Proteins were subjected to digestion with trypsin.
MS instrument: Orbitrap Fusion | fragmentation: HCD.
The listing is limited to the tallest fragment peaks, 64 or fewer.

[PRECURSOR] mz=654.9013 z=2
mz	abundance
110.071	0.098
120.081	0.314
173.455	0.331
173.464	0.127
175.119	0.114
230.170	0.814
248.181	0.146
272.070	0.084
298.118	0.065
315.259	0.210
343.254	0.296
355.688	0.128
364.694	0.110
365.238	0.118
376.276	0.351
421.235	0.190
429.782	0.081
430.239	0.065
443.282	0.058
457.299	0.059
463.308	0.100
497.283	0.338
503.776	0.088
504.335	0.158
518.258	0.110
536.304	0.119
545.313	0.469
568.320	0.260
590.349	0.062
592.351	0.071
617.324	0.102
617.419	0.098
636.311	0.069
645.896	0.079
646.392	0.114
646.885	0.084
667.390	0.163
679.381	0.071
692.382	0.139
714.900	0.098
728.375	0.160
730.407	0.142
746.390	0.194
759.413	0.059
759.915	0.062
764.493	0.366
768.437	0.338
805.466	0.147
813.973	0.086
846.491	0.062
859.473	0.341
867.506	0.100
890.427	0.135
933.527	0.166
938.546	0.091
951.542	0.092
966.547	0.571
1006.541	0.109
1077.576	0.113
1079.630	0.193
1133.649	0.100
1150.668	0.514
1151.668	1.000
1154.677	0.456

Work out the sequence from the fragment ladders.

Precursor m/z 654.9013, charge 2+, neutral mass 1307.788 Da.

For the y series, read from the C-terminus and start from water plus a proton (19.018):
y1 376.276: +357.258 = K(+229.16)
y2 504.335: +128.059 = Q
y3 617.419: +113.084 = L/I
y4 764.493: +147.074 = F
y6 966.547: +202.054 = a gap that could be D + S
Delta mass, final y ion to intact peptide (MH+): 342.25 = L/I with the terminal +229.16

Stepping through the b ions from the N-terminus, beginning from a proton (1.007):
b1 343.254: +342.247 = L/I with the terminal +229.16
b3 545.313: +202.059 = a gap that could be A + M, or D + S
b4 692.382: +147.069 = F
b5 805.466: +113.084 = L/I
b6 933.527: +128.061 = Q
Delta (MH+ - H2O - last b): 357.26 = K(+229.16)

What the steps support is [+229.1629]-L[gap 202.059]FLQK[+229.1629]; they leave the rest open. I and L are not distinguished.

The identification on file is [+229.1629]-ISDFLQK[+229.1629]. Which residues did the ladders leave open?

SD accounts for the 202.059 gap (calc. 202.059).
Peptide mass: 1307.785 Da (calculated).

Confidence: 95%
Peak annotations: 230.170 [cleaved tag], 966.547 [y6], 545.313 [b3], 764.493 [y4], 376.276 [y1], 120.081 [immonium F], 343.254 [b1], 315.259 [a1], 933.527 [b6], 504.335 [y2], 805.466 [b5], 692.382 [b4], 646.392 [precursor-NH3 2+], 617.419 [y3], 645.896 [precursor-H2O 2+]